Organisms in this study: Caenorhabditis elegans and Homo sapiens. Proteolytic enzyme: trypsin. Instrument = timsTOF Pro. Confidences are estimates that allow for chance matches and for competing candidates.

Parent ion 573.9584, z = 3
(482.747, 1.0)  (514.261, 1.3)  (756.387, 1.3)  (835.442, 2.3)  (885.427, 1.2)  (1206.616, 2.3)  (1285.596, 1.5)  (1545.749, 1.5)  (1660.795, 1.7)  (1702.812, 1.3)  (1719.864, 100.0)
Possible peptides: {"RIEDLEEERDFLR": 0.90}
Modifications: none
Elemental formula: C73H118N22O26
Monoisotopic mass: 1718.8588 Da
Precursor mass error: -3.1 ppm
Explained intensity: 97%
Bonds covered: 5 of 12
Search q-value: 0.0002
Protein match: Coiled-coil domain-containing protein 106 (CCDC106, Q9BWC9)
Residues: 78-90
Neutral mass: 1718.853 Da
Order not shown by the fragments: R1-D4, L5-E6, E8-D10, F11-L12
Peak identities: 482.747 [y7^2]; 514.261 [b4]; 756.387 [b6]; 835.442 [y6]; 885.427 [b7]; 1206.616 [y9]; 1285.596 [b10]; 1545.749 [b12]; 1719.864 [parent]